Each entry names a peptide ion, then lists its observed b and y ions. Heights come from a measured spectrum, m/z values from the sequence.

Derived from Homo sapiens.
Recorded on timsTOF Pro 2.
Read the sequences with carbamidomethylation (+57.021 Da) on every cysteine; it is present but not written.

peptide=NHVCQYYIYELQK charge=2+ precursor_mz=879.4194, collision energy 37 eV
252.109 (5498) <b2> / 351.178 (5752) <b3> / 639.267 (4583) <b5> / 680.361 (4751) <y5> /
793.445 (7085) <y6> / 802.330 (6333) <b6> / 956.509 (5083) <y7> / 965.393 (7666) <b7> /
1078.478 (4417) <b8> / 1119.572 (5669) <y8> / 1241.541 (3501) <b9> / 1370.583 (10000) <b10> /
1407.661 (1917) <y10>

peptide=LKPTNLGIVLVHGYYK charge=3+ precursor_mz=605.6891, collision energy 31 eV
473.239 (6143) <y3> / 530.261 (5513) <y4> / 643.403 (10000) <b12^2> / 667.320 (7559) <y5> /
667.414 (5356) <b6> / 688.390 (3938) <y12^2> / 724.435 (5669) <b7> / 738.914 (9766) <y13^2> /
766.388 (7163) <y6> / 787.440 (9292) <y14^2> / 879.472 (3938) <y7> / 1148.646 (8267) <y10>

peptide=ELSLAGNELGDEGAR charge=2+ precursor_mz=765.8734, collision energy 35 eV
330.166 (7881) <b3> / 432.220 (9595) <y4> / 443.250 (8989) <b4> / 514.287 (3635) <b5> /
604.269 (2930) <y6> / 717.353 (5962) <y7> / 814.394 (4546) <b8> / 846.395 (4749) <y8> /
960.438 (7373) <y9> / 1017.460 (10000) <y10> / 1088.497 (7373) <y11> / 1201.581 (6060) <y12> /
1285.591 (5049) <b13> / 1288.613 (4343) <y13>

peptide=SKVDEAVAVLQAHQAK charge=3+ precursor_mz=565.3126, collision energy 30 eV
277.656 (6743) <y5^2> / 315.203 (3821) <b3> / 341.685 (9043) <y6^2> / 346.208 (8091) <y3> /
365.193 (8765) <b7^2> / 398.227 (9268) <y7^2> / 400.711 (506) <b8^2> / 430.230 (7305) <b4> /
447.761 (6909) <y8^2> / 483.267 (5059) <y4> / 483.280 (8145) <y9^2> / 554.305 (5508) <y5> /
559.272 (2585) <b5> / 568.333 (9155) <y11^2> / 630.309 (4944) <b6> / 674.865 (6294) <b13^2> /
682.363 (4607) <y6> / 690.367 (10000) <y13^2> / 729.378 (4663) <b7> / 739.902 (7642) <y14^2> /
795.447 (8257) <y7> / 800.415 (3933) <b8> / 894.516 (8091) <y8> / 899.483 (4607) <b9> /
965.553 (3652) <y9> / 1064.621 (5337) <y10>

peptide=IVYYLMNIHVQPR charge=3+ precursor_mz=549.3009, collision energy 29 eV
400.230 (2537) <y3> / 497.766 (8696) <y8^2> / 499.299 (7681) <y4> / 554.308 (8477) <y9^2> /
635.840 (8335) <y10^2> / 636.358 (10000) <y5> / 717.372 (7173) <y11^2> / 749.442 (3262) <y6> /
863.485 (7031) <y7> / 994.525 (3479) <y8>

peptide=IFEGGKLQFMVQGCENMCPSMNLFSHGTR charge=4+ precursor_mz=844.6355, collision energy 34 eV
261.160 (10000) <b2> / 576.299 (9253) <b10^2> / 623.803 (7959) <y11^2> / 625.834 (7686) <b11^2> /
689.863 (5713) <b12^2> / 769.339 (5850) <y13^2> / 826.361 (7280) <y14^2> / 873.483 (3198) <b8> /
890.882 (6328) <y15^2> / 931.474 (3538) <y8> / 970.897 (6191) <y16^2> / 999.408 (7075) <y17^2> /
1020.551 (7212) <b9> / 1063.437 (4150) <y18^2> / 1112.971 (4966) <y19^2> / 1113.994 (9116) <b19^2> /
1151.592 (1973) <b10> / 1246.600 (1428) <y11> / 1250.660 (3062) <b11>

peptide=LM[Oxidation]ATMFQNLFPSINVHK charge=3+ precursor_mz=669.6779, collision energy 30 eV
397.730 (5723) <y7^2> / 471.264 (10000) <y8^2> / 564.252 (5664) <b5> / 584.827 (5122) <y10^2> /
610.367 (2710) <y5> / 697.399 (4397) <y6> / 711.320 (602) <b6> / 794.452 (6504) <y7> /
839.379 (4397) <b7> / 873.953 (8613) <y15^2> / 941.520 (5723) <y8> / 947.471 (6626) <y16^2> /
953.422 (3735) <b8> / 1054.604 (3796) <y9> / 1066.506 (1385) <b9> / 1213.574 (3132) <b10>

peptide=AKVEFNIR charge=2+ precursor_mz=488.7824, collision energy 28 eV
288.203 (7183) <y2> / 299.208 (7500) <b3> / 402.246 (4148) <y3> / 549.314 (7500) <y4> /
575.319 (6489) <b5> / 678.357 (10000) <y5> / 777.425 (7979) <y6> / 905.520 (4788) <y7>

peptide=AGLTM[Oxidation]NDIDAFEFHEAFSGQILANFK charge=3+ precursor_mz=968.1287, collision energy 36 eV
408.224 (5059) <y3> / 490.233 (5586) <b5> / 604.276 (7412) <b6> / 705.429 (588) <y6> /
719.303 (3000) <b7> / 789.848 (7705) <b14^2> / 889.888 (10000) <b16^2> / 890.509 (4707) <y8> /
947.414 (3999) <b9> / 977.541 (3118) <y9> / 978.486 (8940) <y17^2> / 1018.451 (1647) <b10> /
1035.449 (4412) <b19^2> / 1036.000 (7764) <y18^2> / 1092.542 (4766) <y19^2> / 1124.610 (4470) <y10> /
1150.055 (5117) <y20^2> / 1207.077 (4470) <y21^2> / 1248.081 (8823) <b23^2> / 1280.594 (4353) <y22^2>

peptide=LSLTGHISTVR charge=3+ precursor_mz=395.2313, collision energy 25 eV
356.709 (5298) <y6^2> / 435.743 (3699) <y8^2> / 462.267 (3608) <y4> / 492.285 (3196) <y9^2> /
535.801 (2544) <y10^2> / 575.351 (10000) <y5> / 712.410 (2634) <y6> / 769.432 (1864) <y7> /
870.479 (2101) <y8>

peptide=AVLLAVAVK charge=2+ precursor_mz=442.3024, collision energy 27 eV
284.197 (4016) <b3> / 317.218 (6289) <y3> / 468.318 (4697) <b5> / 487.324 (10000) <y5> /
600.408 (7500) <y6> / 713.492 (8862) <y7>

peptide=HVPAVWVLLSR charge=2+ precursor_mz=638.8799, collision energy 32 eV
237.135 (10000) <b2> / 587.388 (6274) <y5> / 690.372 (5586) <b6> / 773.467 (7036) <y6> /
1040.625 (8828) <y9> / 1139.693 (3242) <y10>

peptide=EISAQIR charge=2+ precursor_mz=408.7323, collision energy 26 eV
288.203 (5098) <y2> / 416.262 (4031) <y3> / 487.299 (7827) <y4> / 574.331 (10000) <y5> /
687.415 (2649) <y6>